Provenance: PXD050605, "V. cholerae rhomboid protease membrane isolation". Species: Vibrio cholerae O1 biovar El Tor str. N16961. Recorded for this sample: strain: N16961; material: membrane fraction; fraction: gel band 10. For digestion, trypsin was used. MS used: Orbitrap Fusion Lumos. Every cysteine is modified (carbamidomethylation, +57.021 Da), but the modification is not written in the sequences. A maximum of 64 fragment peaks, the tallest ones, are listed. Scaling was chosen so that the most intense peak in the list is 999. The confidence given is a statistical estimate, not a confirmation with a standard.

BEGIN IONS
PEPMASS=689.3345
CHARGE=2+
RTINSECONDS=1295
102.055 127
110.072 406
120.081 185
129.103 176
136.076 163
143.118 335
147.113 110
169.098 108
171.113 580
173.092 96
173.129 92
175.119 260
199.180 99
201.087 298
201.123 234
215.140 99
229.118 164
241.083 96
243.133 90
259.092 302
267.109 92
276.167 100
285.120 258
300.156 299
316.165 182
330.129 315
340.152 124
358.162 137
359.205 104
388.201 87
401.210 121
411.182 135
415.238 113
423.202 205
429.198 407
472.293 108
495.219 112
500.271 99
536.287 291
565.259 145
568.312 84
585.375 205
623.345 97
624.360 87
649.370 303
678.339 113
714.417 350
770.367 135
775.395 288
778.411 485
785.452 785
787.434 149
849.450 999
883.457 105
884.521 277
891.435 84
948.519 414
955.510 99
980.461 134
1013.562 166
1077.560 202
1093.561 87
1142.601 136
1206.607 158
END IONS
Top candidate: DLEHLSDLGLHE
Chance of being right: 99%
Modifications: none | Formula: C59H92N16O22 | Error: -2.0 ppm | Intensity explained: 16% | Cleavages seen: 7 of 11 | Observed mass: 1376.654 Da | Order taken from the database: D1-L2, S6-D7, L8-G9, H11-E12
Peak labels:
immonium E	102.055
immonium H	110.072
a(2)	201.123
b(2)	229.118
y(2)-H2O	267.109
y(2)	285.120
b(3)-H2O	340.152
b(3)	358.162
b(4)	495.219
y(5)	568.312
y(7)	770.367
y(8)	883.457
b(9)	980.461
b(10)	1093.561